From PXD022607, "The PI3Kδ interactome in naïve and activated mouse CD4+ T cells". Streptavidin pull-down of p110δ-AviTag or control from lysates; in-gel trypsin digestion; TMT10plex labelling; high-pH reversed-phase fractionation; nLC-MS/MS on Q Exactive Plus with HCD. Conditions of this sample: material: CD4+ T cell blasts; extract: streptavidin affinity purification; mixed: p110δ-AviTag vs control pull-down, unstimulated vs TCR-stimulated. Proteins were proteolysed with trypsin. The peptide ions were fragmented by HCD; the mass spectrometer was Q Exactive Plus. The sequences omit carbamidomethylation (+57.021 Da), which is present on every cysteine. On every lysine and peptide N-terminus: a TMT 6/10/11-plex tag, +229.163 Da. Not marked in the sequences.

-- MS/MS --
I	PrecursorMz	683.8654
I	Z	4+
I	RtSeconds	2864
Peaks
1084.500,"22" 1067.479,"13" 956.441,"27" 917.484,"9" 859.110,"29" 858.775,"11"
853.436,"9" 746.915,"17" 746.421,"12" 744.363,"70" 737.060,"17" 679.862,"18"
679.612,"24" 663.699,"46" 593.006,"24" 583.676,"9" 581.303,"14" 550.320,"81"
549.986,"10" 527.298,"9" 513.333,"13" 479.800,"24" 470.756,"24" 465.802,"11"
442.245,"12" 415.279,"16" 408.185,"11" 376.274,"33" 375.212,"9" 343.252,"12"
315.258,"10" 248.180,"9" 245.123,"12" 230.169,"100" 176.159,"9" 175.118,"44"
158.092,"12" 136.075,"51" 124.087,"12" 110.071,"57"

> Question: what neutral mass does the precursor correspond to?
Subtract 1.00728 from the m/z and multiply the result by 4: 2731.432 Da.

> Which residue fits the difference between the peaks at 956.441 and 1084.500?
The step is 128.059; glutamine (Q) has residue mass 128.059 and matches it.

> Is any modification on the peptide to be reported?
Modifications to report: none.

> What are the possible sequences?
1. IKEEMSKDQPDYGVYSR [0.99]

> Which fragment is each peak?
136.075 immonium Y
158.092 y1-NH3
175.118 y1
230.169 tag ion
245.123 y2-NH3
315.258 a1
343.252 b1
408.185 y3-NH3
415.279 b3^2+
479.800 b4^2+
550.320 b8^3+
581.303 y5
593.006 b9^3+
663.699 b11^3+
679.612 prec-NH3^4+
679.862 prec-NH3^4+ M+1
737.060 b13^3+
744.363 y6
956.441 y8
1067.479 y9-NH3
1084.500 y9

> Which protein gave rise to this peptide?
Dedicator of cytokinesis protein 2 (Dock2, Q8C3J5), residues 198 to 214.

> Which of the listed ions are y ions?
y1, y5, y6, y8 and y9.

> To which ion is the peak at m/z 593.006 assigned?
m/z 593.006 represents b9^3+, namely the first 9 residues (IKEEMSKDQ), charge 3+.

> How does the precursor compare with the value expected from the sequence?
The computed m/z is 683.8688; the error is therefore -4.9 ppm.